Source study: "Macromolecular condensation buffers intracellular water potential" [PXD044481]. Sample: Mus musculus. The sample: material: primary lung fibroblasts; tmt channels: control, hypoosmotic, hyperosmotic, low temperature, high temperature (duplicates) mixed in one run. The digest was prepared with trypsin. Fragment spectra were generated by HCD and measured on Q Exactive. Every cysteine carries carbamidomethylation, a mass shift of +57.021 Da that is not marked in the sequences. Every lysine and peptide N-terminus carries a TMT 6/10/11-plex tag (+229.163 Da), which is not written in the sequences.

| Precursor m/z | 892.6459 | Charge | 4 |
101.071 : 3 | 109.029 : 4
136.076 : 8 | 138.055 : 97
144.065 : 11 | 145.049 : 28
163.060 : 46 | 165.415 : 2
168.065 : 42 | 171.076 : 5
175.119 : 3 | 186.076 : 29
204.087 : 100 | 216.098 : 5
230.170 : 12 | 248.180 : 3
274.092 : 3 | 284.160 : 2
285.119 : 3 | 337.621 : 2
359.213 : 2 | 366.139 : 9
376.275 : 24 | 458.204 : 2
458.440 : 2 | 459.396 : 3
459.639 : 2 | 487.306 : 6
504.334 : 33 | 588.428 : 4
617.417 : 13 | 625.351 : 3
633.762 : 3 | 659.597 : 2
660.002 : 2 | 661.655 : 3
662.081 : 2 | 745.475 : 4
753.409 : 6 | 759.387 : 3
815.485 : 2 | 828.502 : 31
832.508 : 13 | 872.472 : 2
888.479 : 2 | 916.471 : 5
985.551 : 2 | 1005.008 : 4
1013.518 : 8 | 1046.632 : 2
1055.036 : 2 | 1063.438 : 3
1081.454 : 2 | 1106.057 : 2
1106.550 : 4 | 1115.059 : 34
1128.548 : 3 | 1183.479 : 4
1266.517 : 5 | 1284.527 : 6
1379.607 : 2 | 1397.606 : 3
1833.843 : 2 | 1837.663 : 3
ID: EMN[Glycan:HexNAc2Hex7]CSETISQIQK at M+1 (90%)
Mods: an N-glycan of composition HexNAc2Hex7 on N3 | Matched intensity: 67% | Precursor neutral mass: 3566.554 Da (M+1 peak) | Residues the ladder does not order: M2-E6
Fragment assignments: 101.071 immonium Q, 138.055 oxonium HexNAc fragment, 144.065 oxonium HexNAc fragment, 168.065 oxonium HexNAc-2H2O, 186.076 oxonium HexNAc-H2O, 204.087 oxonium HexNAc, 216.098 internal-SQ, 230.170 tag ion, 359.213 b1, 366.139 oxonium HexHexNAc, 376.275 y1, 487.306 y2-NH3, 504.334 y2, 617.417 y3, 745.475 y4, 815.485 y5-NH3, 832.508 y5, 1013.518 Y0^2, 1046.632 y7, 1063.438 b7-H2O, 1081.454 b7, 1115.059 Y1^2